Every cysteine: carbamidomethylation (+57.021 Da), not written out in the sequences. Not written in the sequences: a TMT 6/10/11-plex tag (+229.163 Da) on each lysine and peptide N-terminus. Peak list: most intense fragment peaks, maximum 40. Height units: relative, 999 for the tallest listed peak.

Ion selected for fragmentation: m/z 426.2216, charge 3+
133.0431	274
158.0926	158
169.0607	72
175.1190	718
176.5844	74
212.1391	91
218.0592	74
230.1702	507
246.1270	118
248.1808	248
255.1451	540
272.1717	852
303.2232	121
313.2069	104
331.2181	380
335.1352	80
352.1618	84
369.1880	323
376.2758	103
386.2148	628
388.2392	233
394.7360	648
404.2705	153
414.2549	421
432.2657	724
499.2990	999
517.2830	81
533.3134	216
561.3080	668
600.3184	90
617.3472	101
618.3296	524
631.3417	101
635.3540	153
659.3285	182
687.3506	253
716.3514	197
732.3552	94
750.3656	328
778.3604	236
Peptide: TTEGCLNPR
Chance of being right: 99%
Modified residues: only the fixed ones
Precursor error: -1.1 ppm
Share of listed intensity explained: 78%
Bond coverage: 8 of 8
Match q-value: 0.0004
Protein match: Integrin beta-2 (ITGB2, P05107)
Residues: 578-586
Species: Homo sapiens
Precursor neutral mass: 1275.643 Da
Residues whose order the peaks leave open: none
Marked peaks:
- 175.1190: y1
- 272.1717: y2
- 386.2148: y3
- 499.2990: y4
- 659.3285: y5
- 716.3514: y6
- 331.2181: b1
- 432.2657: b2
- 561.3080: b3
- 618.3296: b4
- 778.3604: b5
- 158.0926: y1-NH3
- 255.1451: y2-NH3
- 369.1880: y3-NH3
- 414.2549: b2-H2O
- 600.3184: b4-H2O
- 303.2232: a1
- 404.2705: a2
- 533.3134: a3
- 750.3656: a5
- 218.0592: internal-GC
- 133.0431: immonium C(cam)
- 230.1702: whole tag

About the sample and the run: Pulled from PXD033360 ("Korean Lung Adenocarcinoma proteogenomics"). Material from Homo sapiens was analysed. Sample details: material: lung tissue; clinical group: never-smoker lung adenocarcinoma without EGFR or ALK alteration; extract: tryptic peptides, high-pH reversed-phase fraction, global proteome; fraction: 22. Digestion of the proteins employed trypsin. Mass spectrometer: Q Exactive. Fragmentation method: HCD.